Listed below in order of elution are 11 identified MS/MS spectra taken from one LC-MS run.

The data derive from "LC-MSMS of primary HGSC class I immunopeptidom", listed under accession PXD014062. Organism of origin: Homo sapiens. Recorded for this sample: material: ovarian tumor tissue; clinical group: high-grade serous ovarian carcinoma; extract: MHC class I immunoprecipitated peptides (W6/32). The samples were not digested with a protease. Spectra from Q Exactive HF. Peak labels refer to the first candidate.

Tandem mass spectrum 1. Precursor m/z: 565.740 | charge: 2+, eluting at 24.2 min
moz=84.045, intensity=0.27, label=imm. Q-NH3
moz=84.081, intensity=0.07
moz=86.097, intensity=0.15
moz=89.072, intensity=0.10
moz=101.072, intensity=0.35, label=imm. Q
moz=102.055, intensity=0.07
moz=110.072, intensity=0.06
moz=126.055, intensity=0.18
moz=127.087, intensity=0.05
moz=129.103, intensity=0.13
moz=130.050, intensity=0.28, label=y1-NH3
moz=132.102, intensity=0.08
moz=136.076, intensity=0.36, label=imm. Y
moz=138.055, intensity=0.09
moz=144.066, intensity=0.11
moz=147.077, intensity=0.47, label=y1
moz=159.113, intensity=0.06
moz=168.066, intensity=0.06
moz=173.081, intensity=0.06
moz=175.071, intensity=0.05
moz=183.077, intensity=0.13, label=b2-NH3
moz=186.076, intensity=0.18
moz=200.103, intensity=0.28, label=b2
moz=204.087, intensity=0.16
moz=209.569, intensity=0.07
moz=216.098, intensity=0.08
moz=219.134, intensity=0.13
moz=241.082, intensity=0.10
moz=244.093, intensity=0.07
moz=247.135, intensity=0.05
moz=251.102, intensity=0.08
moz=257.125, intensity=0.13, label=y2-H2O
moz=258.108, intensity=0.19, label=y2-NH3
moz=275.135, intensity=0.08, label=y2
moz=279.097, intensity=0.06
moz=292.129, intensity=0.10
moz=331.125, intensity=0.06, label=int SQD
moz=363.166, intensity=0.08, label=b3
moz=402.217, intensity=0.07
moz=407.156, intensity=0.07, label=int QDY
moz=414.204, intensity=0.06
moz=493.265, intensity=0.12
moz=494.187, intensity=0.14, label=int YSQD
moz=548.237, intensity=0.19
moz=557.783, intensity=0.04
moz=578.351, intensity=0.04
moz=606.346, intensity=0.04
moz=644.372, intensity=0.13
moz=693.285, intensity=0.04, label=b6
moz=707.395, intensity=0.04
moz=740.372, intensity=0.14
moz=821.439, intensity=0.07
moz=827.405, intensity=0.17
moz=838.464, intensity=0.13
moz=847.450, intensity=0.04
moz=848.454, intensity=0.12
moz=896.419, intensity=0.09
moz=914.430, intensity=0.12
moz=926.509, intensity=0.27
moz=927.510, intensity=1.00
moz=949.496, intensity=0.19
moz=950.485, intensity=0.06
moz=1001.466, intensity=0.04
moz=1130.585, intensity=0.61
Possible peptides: {"AQYSQDYQQ": "confident, 99%"}
Source protein: RNA-binding protein 5 (RBM5, P52756)
Species: Homo sapiens

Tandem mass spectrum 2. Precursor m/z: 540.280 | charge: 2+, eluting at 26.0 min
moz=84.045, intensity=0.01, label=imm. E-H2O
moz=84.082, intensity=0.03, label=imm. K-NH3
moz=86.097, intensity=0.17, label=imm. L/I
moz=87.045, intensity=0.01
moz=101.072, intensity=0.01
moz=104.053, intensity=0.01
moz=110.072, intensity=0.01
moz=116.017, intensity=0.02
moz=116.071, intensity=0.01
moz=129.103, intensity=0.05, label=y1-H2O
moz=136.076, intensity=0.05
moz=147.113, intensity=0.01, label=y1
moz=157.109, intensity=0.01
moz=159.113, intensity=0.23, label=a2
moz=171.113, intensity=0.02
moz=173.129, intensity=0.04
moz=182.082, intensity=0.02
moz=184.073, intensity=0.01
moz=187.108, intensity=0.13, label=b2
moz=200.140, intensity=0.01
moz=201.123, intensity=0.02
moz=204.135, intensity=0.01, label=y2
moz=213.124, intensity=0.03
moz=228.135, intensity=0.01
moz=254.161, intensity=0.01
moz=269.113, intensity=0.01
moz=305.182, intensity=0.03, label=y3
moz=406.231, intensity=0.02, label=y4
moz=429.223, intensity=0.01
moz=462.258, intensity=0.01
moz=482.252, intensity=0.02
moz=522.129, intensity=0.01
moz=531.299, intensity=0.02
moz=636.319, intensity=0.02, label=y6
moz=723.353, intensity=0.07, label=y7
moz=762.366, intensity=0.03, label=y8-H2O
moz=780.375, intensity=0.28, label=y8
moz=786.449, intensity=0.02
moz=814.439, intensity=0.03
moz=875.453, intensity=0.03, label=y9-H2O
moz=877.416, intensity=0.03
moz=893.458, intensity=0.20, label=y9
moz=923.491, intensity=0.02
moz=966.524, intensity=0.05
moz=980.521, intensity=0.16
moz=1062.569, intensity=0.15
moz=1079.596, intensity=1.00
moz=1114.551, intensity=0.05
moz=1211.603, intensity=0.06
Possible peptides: {"SVIGSTETTGK": "confident, 99%"}
Source protein: Roquin-2 (RC3H2, Q9HBD1)
Species: Homo sapiens

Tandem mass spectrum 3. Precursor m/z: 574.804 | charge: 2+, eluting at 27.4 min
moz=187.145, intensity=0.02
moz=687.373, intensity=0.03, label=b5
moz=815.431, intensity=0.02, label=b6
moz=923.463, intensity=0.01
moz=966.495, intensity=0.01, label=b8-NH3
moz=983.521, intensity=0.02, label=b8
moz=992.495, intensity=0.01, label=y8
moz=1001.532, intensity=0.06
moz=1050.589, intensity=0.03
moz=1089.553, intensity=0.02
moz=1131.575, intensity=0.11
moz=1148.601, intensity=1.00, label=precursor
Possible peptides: {"RMKRDQPAF": "probable, 90%"}
Source protein: 5'-3' exoribonuclease 2 (XRN2, Q9H0D6)
Species: Homo sapiens

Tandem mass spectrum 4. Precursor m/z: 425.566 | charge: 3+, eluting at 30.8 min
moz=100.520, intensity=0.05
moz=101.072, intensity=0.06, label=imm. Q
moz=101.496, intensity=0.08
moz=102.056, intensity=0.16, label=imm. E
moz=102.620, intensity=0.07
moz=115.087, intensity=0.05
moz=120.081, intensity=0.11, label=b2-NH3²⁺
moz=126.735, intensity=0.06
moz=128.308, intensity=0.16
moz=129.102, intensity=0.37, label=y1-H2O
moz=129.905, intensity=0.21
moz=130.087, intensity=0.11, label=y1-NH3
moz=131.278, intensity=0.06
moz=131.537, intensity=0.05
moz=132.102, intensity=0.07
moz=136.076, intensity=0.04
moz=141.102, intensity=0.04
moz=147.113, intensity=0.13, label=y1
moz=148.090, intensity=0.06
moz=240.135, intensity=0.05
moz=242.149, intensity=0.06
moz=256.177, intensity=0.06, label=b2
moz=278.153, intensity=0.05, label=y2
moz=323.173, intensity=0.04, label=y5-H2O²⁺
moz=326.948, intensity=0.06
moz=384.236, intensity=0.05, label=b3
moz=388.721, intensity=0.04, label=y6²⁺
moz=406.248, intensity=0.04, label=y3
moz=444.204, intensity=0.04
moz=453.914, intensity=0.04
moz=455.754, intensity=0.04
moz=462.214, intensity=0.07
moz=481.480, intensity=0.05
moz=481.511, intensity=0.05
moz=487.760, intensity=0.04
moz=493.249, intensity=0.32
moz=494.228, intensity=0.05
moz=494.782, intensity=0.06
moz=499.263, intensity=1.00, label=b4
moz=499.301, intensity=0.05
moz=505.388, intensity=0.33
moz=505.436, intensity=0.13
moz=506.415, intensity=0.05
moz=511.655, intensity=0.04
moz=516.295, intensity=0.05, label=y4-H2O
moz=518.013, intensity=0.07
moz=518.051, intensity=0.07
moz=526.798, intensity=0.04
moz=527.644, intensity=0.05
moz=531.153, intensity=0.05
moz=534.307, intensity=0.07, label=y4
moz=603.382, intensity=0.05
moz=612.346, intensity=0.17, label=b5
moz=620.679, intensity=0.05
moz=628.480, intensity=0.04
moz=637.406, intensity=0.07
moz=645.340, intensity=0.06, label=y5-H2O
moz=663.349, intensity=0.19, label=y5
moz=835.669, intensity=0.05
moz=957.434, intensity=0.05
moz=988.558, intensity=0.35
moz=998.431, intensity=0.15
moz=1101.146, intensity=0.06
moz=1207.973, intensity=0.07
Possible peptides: {"RVQDLEQKMK": "confident, 99%"}
Source protein: Signal transducer and activator of transcription 3 (STAT3, P40763)
Species: Homo sapiens

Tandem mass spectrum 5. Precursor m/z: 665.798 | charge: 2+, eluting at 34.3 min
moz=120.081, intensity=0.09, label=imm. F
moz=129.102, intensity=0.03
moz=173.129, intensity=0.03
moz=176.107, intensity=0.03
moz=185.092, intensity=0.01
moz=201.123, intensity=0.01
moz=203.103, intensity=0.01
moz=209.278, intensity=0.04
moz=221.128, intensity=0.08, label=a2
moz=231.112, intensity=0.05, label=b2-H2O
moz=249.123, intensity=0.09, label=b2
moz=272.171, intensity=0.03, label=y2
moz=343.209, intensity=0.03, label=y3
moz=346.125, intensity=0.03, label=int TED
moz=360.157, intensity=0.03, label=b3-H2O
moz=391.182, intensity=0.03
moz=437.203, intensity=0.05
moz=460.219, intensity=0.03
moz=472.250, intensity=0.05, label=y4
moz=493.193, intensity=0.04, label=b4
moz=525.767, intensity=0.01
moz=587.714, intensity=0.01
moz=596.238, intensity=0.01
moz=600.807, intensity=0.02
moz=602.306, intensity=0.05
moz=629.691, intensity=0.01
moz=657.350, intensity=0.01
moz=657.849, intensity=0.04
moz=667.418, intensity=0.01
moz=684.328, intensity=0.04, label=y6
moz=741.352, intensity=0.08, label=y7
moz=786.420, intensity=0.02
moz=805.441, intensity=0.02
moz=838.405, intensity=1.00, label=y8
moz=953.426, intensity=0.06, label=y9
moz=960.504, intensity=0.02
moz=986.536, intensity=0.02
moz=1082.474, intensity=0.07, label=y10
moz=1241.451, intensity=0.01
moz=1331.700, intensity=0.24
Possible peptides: {"FTEDPGPDEAPR": "confident, 99%"}
Source protein: Cellular tumor antigen p53 (TP53, P04637)
Species: Homo sapiens

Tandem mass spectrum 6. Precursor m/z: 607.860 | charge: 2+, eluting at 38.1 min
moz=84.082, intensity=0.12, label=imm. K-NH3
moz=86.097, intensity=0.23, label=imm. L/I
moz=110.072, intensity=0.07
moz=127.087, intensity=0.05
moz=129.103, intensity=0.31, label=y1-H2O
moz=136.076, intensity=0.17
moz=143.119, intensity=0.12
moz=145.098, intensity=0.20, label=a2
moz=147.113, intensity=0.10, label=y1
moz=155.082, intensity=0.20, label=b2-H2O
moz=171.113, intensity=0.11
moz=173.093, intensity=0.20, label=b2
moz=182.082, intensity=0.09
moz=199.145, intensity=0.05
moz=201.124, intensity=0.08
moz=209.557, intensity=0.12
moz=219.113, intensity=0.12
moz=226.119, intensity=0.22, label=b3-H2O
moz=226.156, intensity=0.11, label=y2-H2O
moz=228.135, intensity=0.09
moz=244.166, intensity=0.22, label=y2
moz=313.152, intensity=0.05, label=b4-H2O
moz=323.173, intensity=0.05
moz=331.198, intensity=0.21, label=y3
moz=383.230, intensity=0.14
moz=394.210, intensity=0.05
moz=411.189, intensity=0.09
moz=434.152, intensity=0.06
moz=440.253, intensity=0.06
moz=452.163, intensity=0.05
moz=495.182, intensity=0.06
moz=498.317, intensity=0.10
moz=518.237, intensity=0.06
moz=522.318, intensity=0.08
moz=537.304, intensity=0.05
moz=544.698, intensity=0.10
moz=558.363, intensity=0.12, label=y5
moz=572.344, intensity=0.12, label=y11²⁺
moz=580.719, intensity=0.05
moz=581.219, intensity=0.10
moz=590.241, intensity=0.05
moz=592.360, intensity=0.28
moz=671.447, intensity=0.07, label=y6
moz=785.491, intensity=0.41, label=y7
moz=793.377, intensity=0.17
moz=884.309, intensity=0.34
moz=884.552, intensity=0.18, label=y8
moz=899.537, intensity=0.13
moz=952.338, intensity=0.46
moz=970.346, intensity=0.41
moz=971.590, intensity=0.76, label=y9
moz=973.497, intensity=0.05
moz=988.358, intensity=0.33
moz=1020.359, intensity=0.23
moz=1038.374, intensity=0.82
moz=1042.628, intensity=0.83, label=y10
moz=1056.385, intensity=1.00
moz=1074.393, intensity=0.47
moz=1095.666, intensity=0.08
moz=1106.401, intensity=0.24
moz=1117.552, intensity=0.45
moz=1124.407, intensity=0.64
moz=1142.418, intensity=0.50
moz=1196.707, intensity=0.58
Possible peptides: {"ATASVNLKVSPK": "confident, 99%"}
Source protein: PC4 and SFRS1-interacting protein (PSIP1, O75475)
Species: Homo sapiens

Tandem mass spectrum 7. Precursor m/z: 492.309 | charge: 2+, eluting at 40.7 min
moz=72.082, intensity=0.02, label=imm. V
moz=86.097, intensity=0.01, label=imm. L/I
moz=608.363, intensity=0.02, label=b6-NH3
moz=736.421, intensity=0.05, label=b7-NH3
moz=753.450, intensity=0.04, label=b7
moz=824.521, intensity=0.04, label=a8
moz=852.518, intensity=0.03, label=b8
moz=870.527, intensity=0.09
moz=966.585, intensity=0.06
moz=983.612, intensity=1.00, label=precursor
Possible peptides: {"RVRGGVQVL": "probable, 90%"}
Source protein: Cullin-4B (CUL4B, Q13620)
Species: Homo sapiens

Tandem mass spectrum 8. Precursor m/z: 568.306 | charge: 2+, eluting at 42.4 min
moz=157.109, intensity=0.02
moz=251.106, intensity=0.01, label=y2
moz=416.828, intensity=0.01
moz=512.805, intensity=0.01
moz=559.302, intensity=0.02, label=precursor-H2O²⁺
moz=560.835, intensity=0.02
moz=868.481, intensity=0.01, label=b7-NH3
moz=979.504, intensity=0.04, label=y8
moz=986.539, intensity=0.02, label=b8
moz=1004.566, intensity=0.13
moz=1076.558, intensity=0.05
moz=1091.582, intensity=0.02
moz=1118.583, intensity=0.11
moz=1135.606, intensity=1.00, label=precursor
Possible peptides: {"RPFQRTVTM": "probable, 90%"}
Source protein: Syntenin-2 (SDCBP2, Q9H190)
Species: Homo sapiens

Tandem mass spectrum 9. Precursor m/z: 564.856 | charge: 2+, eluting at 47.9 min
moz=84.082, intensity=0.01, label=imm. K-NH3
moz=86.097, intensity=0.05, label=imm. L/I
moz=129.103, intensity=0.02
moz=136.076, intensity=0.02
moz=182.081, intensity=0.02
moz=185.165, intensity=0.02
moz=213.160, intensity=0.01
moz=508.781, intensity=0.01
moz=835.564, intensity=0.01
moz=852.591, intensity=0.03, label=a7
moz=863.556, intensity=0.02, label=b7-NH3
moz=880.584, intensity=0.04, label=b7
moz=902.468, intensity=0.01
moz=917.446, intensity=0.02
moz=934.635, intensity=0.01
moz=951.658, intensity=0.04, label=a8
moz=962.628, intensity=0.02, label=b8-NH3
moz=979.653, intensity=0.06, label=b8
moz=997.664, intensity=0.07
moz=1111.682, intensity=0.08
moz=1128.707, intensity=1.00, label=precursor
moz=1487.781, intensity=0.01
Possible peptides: {"RVRNKLIVM": "probable, 90%"}
Source protein: Transcription elongation factor A protein-like 9 (TCEAL9, Q9UHQ7)
Species: Homo sapiens

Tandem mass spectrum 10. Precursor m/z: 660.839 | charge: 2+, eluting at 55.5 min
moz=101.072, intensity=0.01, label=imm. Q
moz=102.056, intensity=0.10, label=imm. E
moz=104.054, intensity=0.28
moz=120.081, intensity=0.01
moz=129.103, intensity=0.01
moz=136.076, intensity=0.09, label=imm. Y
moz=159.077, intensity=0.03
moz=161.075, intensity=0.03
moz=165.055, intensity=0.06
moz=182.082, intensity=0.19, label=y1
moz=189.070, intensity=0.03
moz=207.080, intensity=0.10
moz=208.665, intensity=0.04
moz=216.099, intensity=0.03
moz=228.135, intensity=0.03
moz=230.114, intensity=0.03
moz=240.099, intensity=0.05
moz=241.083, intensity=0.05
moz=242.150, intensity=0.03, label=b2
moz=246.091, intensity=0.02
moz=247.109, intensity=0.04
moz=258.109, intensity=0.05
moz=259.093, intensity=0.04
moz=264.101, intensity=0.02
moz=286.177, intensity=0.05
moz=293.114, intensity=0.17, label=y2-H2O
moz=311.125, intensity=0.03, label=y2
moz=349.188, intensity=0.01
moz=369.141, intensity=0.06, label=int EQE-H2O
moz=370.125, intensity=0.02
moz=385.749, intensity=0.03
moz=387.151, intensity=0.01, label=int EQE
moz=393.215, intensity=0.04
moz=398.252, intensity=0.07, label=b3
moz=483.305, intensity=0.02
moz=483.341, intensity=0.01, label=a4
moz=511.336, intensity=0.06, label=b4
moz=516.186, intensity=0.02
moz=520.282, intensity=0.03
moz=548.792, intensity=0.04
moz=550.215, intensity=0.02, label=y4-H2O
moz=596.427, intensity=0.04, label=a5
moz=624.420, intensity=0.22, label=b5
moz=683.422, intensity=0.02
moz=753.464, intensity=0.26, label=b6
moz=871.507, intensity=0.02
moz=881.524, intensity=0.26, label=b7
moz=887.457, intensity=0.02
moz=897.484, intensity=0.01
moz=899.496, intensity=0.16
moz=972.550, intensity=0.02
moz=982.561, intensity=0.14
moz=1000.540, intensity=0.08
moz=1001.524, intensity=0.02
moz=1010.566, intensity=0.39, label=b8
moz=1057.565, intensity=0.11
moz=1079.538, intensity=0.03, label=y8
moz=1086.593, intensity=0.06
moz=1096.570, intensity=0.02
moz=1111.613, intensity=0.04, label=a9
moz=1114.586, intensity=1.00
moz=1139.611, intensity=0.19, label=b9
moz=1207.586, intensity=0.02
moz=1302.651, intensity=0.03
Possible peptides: {"IQRLIEQEEY": "probable, 90%"}
Source protein: Structural maintenance of chromosomes protein 4 (SMC4, Q9NTJ3)
Species: Homo sapiens

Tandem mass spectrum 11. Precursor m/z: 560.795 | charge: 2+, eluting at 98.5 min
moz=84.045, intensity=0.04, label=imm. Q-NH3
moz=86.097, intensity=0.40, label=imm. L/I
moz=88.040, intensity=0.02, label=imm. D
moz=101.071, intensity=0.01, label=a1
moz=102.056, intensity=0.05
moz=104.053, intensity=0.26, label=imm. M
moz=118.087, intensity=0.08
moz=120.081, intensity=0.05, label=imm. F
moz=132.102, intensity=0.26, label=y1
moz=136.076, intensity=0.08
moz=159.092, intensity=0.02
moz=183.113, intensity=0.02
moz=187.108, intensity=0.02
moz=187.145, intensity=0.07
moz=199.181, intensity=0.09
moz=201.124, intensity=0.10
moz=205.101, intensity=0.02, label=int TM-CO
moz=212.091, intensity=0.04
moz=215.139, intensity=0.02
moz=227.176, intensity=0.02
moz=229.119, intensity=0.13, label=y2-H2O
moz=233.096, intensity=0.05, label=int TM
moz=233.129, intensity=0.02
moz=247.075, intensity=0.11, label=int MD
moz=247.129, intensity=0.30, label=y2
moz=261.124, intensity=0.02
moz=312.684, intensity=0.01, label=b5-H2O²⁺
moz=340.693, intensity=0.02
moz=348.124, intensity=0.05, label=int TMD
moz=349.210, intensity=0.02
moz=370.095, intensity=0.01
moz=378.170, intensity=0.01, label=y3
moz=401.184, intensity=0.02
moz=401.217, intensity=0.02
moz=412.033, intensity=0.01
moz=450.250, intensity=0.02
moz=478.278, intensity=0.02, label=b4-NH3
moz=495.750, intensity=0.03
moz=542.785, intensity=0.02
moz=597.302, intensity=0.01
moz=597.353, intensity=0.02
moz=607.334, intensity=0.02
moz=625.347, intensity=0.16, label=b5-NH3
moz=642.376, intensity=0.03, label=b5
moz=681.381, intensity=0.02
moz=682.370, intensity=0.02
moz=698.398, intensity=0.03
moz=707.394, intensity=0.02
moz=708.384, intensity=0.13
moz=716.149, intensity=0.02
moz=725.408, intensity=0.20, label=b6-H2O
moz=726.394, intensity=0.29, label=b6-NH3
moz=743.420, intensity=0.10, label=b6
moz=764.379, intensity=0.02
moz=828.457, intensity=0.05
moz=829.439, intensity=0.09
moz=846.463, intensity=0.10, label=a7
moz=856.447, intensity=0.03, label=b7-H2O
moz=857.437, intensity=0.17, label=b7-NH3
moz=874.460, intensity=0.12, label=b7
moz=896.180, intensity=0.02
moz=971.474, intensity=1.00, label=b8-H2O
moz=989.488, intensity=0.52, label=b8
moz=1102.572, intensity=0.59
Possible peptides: {"QPRLFTMDL": "probable, 95%"}
Source protein: Transformation/transcription domain-associated protein (TRRAP, Q9Y4A5)
Species: Homo sapiens